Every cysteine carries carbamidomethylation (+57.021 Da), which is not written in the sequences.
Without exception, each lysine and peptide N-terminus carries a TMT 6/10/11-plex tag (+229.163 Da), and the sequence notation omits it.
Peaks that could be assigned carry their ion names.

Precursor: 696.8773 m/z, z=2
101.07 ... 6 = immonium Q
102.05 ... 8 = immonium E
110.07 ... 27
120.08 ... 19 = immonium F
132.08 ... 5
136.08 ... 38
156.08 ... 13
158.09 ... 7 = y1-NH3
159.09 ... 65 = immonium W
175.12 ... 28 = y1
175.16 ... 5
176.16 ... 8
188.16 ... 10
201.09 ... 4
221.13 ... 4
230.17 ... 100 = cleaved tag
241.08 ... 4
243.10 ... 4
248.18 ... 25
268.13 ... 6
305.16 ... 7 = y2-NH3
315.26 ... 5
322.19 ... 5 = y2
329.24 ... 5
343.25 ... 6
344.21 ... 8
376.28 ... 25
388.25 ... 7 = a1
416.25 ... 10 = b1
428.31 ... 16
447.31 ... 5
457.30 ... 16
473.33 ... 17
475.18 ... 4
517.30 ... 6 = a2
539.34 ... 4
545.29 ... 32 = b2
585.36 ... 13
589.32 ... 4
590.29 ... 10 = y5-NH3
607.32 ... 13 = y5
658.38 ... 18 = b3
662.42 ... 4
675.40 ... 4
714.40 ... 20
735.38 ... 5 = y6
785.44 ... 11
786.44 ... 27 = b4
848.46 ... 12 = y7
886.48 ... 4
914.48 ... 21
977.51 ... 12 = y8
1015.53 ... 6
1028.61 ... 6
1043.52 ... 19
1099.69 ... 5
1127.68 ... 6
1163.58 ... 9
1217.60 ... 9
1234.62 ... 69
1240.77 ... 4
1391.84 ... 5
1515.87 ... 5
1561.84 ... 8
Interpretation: WEIQPSTFR
Probability correct: 99%
Runners-up: none
Modified residues: only the fixed ones
Molecular formula: C62[13C]4H98N15[15N]O17
Backbone bonds with an ion: 6 of 8
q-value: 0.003
Neutral mass: 1391.740 Da
Peptide ends: one end was not made by the enzyme
Order taken from the database: P5-T7

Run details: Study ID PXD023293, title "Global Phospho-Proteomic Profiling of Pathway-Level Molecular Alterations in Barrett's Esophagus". The sample comes from Homo sapiens. Recorded for this sample: material: esophageal biopsy; multiplexed: Barrett's esophagus, paired adjacent normal and non-Barrett's control biopsies. Protein cleavage by trypsin. Instrument of acquisition: Q Exactive HF-X. Processing: isotope clusters collapsed and converted to charge 1; other peaks left as measured.